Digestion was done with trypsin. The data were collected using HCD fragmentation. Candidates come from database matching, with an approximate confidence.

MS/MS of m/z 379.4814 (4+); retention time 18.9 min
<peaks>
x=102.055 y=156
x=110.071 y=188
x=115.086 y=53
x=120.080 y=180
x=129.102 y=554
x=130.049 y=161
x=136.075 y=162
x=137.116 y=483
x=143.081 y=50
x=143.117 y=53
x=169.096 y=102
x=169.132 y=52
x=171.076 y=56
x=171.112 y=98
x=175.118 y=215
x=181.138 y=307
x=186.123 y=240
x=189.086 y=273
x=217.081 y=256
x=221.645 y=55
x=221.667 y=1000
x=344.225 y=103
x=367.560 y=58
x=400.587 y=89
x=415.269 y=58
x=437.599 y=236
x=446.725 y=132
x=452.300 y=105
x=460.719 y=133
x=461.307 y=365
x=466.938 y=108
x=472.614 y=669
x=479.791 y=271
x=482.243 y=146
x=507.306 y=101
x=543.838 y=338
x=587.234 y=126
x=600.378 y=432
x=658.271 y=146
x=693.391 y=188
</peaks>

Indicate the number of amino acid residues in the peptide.
Number of residues: 12.

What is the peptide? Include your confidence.
VSELKEELKKRR - 0.99

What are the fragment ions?
102.055 is Imm-E, 169.096 is b2-H2O+, 175.118 is y1+, 221.645 is y3-NH3++, 400.587 is y9+++, 415.269 is y6++, 472.614 is y11+++, 479.791 is y7++, 543.838 is y8++, 600.378 is y9++

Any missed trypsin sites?
After K5, K9, K10 and R11; 4 in total.